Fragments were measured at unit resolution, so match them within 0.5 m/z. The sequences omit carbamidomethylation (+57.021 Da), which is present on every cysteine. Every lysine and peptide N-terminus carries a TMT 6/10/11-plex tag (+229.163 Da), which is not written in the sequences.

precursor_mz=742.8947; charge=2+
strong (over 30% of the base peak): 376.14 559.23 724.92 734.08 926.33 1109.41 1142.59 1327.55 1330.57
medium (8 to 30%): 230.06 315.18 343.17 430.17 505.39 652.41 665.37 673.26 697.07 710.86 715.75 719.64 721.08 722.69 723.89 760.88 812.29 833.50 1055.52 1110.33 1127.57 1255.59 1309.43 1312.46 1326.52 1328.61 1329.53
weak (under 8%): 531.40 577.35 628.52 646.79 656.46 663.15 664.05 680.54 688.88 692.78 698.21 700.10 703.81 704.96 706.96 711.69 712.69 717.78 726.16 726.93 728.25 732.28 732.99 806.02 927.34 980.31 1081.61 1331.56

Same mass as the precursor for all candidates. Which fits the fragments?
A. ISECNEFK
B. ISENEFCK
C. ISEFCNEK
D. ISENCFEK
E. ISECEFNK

Candidate D, ISENCFEK.

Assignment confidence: very high
Marked peaks: a1 (315.18) | b1 (343.17) | y1 (376.14) | b2 (430.17) | y2 (505.39) | b3 (559.23) | y3 (652.41) | b4 (673.26) | precursor-18(2+) (734.08) | y4 (812.29) | y5 (926.33) | y5 M+1 (927.34) | b6 (980.31) | y6 (1055.52) | b7 (1109.41) | b7 M+1 (1110.33) | y7 (1142.59)